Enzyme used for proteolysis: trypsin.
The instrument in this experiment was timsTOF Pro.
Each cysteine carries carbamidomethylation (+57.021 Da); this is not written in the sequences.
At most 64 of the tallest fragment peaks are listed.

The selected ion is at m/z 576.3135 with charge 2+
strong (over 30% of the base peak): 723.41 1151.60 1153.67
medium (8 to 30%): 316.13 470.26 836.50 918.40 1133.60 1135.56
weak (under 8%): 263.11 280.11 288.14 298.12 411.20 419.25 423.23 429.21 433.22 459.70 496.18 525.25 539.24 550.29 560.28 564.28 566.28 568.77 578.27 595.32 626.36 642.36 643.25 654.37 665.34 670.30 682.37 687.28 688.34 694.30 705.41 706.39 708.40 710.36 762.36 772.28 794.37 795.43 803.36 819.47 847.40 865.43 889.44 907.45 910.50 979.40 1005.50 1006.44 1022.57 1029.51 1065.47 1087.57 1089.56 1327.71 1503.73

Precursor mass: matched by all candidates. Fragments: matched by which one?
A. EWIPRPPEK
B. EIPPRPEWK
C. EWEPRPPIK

The answer is A. The counts of b and y ions that match are 9 for A, 2 for B and 4 for C.

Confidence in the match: firm, 99%
Labelled peaks: 470.26 = y4, 626.36 = y5, 723.41 = y6, 836.50 = y7, 1022.57 = y8, 316.13 = b2, 429.21 = b3, 682.37 = b5, 1005.50 = b8, 705.41 = y6-H2O, 706.39 = y6-NH3, 819.47 = y7-NH3, 298.12 = b2-H2O, 411.20 = b3-H2O, 665.34 = b5-NH3, 288.14 = a2, 654.37 = a5